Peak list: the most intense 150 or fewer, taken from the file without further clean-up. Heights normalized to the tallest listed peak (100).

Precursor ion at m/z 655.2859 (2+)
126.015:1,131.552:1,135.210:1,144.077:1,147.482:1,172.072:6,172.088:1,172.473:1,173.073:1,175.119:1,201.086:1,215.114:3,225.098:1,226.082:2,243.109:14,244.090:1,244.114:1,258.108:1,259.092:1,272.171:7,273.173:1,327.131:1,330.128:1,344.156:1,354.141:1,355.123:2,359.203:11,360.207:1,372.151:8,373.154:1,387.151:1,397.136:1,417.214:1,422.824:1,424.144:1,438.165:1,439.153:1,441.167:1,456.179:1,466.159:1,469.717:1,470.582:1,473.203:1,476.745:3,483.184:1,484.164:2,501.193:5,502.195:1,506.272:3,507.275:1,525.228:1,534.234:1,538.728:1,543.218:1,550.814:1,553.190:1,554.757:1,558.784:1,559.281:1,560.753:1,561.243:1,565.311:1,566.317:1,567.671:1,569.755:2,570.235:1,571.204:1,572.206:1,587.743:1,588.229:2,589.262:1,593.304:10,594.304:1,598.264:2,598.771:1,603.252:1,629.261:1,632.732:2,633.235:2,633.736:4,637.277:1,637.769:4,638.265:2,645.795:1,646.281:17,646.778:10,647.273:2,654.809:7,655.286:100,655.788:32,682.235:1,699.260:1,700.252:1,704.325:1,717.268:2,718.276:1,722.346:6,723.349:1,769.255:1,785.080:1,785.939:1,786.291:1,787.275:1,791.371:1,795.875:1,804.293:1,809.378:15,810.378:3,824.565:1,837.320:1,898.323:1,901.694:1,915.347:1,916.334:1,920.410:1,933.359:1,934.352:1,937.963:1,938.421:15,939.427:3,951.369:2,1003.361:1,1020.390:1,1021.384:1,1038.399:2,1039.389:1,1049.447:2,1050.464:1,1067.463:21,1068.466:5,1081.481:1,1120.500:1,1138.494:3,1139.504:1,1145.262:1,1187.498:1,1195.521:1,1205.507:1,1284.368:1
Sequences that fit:
* NGAEESESFSPR (0.99)
Theoretical neutral mass: 1308.5582 Da | Precursor error: -0.7 ppm | Share of listed intensity explained: 87% | Backbone bonds with an ion: 11 of 11 | Precursor neutral mass: 1308.557 Da | Order not fixed by the main ion series: none
Explained peaks: a2 (144.077), b2 (172.072), b2 isotope (173.073), y1 (175.119), internal AE (201.086), a3 (215.114), b3-H2O (225.098), b3-NH3 (226.082), b3 (243.109), b3 isotope (244.114), internal GAE (258.108), internal EE (259.092), y2 (272.171), y2 isotope (273.173), internal AEE (330.128), a4 (344.156), b4-H2O (354.141), b4-NH3 (355.123), y3 (359.203), y3 isotope (360.207), b4 (372.151), b4 isotope (373.154), internal GAEE (387.151), y8 2+ (469.717), b5-H2O (483.184), b5-NH3 (484.164), b5 (501.193), b5 isotope (502.195), y4 (506.272), y4 isotope (507.275), y9-H2O 2+ (525.228), y9 2+ (534.234), y10-H2O 2+ (560.753), y10-NH3 2+ (561.243), y10 2+ (569.755), b6-NH3 (571.204), b6-NH3 isotope (572.206), b6 (588.229), y11-H2O 2+ (589.262), y5 (593.304), y5 isotope (594.304), y11 2+ (598.264), y11 2+ isotope (598.771), parent-H2O 2+ (646.281), parent-H2O 2+ isotope (646.778), parent 2+ (655.286), parent 2+ isotope (655.788), b7-H2O (699.260), b7 (717.268), b7 isotope (718.276), y6 (722.346), y6 isotope (723.349), b8-H2O (786.291), b8-NH3 (787.275), y7-H2O (791.371), b8 (804.293), y7 (809.378), y7 isotope (810.378), y8-H2O (920.410), b9-H2O (933.359), y8 (938.421), y8 isotope (939.427), b9 (951.369), b10-H2O (1020.390), b10 (1038.399), y9-H2O (1049.447), y9 (1067.463), y9 isotope (1068.466), y10-H2O (1120.500), y10 (1138.494), y10 isotope (1139.504), y11 (1195.521)

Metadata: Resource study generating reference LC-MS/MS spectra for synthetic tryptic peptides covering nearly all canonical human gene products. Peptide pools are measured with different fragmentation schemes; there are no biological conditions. Sample conditions: run type: standard. Fragmentation was carried out by HCD. Material: synthetic peptides.